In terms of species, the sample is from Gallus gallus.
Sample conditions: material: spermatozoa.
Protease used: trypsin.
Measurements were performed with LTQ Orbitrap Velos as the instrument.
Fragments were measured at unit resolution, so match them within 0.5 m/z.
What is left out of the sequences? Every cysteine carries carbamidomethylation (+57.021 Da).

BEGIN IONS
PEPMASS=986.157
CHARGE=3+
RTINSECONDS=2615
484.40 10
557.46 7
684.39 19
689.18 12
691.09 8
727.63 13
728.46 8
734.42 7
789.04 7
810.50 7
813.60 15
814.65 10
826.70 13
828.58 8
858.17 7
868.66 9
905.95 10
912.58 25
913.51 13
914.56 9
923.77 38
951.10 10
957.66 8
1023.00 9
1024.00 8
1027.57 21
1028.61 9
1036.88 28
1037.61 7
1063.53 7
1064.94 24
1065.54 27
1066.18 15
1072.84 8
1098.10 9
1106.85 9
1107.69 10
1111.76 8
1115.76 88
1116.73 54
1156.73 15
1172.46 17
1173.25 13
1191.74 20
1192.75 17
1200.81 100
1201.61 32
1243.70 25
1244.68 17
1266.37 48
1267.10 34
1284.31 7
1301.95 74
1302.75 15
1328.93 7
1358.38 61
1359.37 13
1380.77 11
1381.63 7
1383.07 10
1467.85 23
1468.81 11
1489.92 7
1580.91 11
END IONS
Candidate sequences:
* KLLAMGITGPEGHALSHSEDVEAEATHR, probability 99%
Modifications: none
Calculated mass: 2955.4509 Da
Backbone bonds with an ion: 20 of 27
Peak labels: y4 (484.40), y6 (684.39), y7 (813.60), y8 (912.58), y9 (1027.57), y10 (1156.73), y11 (1243.70), y12 (1380.77), y12²⁺ (691.09), y13 (1467.85), y13²⁺ (734.42), y14 (1580.91), y15²⁺ (826.70), y17²⁺ (923.77), y19²⁺ (1036.88), y21²⁺ (1115.76), y22²⁺ (1172.46), y23²⁺ (1200.81), y24²⁺ (1266.37), y25²⁺ (1301.95), y26²⁺ (1358.38), y26³⁺ (905.95), b5 (557.46), b7 (727.63), b8 (828.58), b11 (1111.76), b14²⁺ (689.18), b15 (1489.92), b16²⁺ (789.04), b20²⁺ (1023.00), b21²⁺ (1072.84), y21-H2O²⁺ (1106.85), y23-H2O²⁺ (1191.74), b8-H2O (810.50), b21-H2O²⁺ (1063.53), b7 13C (728.46), y7 13C (814.65), y8 13C (913.51), y9 13C (1028.61), y11 13C (1244.68), y12 13C (1381.63), y13 13C (1468.81)